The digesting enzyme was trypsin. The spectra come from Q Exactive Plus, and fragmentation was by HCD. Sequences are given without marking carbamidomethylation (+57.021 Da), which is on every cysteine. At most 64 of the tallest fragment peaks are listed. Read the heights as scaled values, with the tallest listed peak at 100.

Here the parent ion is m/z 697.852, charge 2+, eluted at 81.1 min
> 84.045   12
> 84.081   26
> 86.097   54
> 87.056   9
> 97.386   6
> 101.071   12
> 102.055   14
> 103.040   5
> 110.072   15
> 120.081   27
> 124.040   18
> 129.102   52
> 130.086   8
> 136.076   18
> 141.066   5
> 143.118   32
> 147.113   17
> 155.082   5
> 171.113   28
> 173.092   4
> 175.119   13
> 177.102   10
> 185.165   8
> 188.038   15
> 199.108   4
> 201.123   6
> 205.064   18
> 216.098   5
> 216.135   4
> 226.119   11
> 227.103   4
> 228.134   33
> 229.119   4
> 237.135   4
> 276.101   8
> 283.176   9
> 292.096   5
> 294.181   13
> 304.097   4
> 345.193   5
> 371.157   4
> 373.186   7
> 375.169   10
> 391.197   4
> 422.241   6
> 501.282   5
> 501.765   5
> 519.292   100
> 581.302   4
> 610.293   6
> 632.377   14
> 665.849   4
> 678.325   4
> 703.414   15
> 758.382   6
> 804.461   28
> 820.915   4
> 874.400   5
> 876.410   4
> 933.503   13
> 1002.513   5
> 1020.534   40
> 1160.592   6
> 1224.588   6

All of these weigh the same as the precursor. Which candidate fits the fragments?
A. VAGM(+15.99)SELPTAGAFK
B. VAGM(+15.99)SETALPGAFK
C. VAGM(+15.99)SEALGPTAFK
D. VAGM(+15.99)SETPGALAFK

B (VAGM(+15.99)SETALPGAFK). Ion types: b and y; matched: 10 for A, 14 for B, 9 for C and 10 for D.

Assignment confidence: high
Peak assignments: Imm-E-H2O (84.05), Imm-K-NH3 (84.08), Imm-L/I (86.10), Imm-E (102.06), Imm-F (120.08), y1-H2O (129.10), y1-NH3 (130.09), a2 (143.12), y1 (147.11), int PG (155.08), b2 (171.11), int TA (173.09), int GM(+15.99) (205.06), int PGA (226.12), b3 (228.13), int AGM(+15.99) (276.10), int GM(+15.99)S (292.10), y2 (294.18), int PGAF (373.19), b4 (375.17), y4 (422.24), y10-H2O++ (501.77), y5 (519.29), y6 (632.38), precursor-CH4SO++ (665.85), y7 (703.41), y8 (804.46), b9 (876.41), y9 (933.50), y10 (1020.53), y12-CH4SO (1160.59), y12 (1224.59)